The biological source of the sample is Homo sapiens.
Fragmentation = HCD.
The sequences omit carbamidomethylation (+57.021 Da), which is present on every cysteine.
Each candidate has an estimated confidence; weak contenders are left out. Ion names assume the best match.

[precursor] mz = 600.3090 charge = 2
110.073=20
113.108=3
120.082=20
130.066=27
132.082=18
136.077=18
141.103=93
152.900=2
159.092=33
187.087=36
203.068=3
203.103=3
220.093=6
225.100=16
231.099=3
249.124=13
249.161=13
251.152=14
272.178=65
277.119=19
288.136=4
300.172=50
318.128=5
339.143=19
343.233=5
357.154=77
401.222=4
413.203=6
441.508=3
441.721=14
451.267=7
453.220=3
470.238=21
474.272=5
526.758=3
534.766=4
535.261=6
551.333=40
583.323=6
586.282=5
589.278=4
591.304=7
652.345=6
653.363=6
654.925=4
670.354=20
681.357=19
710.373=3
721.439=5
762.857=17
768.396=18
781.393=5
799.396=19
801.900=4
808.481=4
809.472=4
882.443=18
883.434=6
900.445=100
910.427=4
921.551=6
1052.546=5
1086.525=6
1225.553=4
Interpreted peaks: y2 = 220.09; y3 = 357.15; y4 = 470.24; y5 = 583.32; y6 = 670.35; y7 = 799.40; y8 = 900.45; y9 = 1086.53; b2 = 300.17; b3 = 401.22; y2-NH3 = 203.07; y3-H2O = 339.14; y6-H2O = 652.35; y7-H2O = 781.39; y8-H2O = 882.44; y8-H2O(2+) = 441.72; y9-H2O(2+) = 534.77; a2 = 272.18; parent-H2O(2+) = 591.30; int(TE-CO) = 203.10; int(HS) = 225.10; int(TE) = 231.10; int(LH) = 251.15; int(WT) = 288.14; int(TES) = 318.13; int(SLLH) = 451.27; immonium H = 110.07; immonium W = 159.09
ID: LWTESLLHSN (high)
Modified residues: none
Molecular formula: C54H82N14O17
Theoretical neutral mass: 1198.5982 Da
Mass error: +4.3 ppm
Neutral mass: 1198.603 Da
Residues the ladder does not order: S9-N10